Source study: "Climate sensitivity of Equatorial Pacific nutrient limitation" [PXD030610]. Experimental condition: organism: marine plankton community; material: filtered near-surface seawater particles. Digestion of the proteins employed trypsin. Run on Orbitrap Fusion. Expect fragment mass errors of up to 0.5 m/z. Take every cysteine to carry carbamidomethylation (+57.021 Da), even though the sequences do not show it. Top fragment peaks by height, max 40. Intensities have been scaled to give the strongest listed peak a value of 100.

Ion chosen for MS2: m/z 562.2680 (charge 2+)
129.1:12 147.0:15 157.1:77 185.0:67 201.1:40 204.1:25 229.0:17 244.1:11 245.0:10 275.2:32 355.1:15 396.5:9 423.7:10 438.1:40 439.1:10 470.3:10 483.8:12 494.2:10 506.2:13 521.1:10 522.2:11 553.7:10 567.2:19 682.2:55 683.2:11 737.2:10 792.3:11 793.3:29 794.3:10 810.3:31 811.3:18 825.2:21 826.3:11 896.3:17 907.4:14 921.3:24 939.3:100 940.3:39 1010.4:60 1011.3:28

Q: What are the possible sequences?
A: LAEQDEYAGK (99%)

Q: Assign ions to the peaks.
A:
129.1: y1-H2O+
147.0: y1+
157.1: a2+
185.0: b2+
204.1: y2+
275.2: y3+
438.1: y4+
439.1: y4+ 13C
470.3: y8++
506.2: y9++
567.2: y5+
682.2: y6+
683.2: y6+ 13C
792.3: y7-H2O+
793.3: y7-NH3+
794.3: y7-NH3+ 13C
810.3: y7+
811.3: y7+ 13C
921.3: y8-H2O+
939.3: y8+
940.3: y8+ 13C
1010.4: y9+
1011.3: y9+ 13C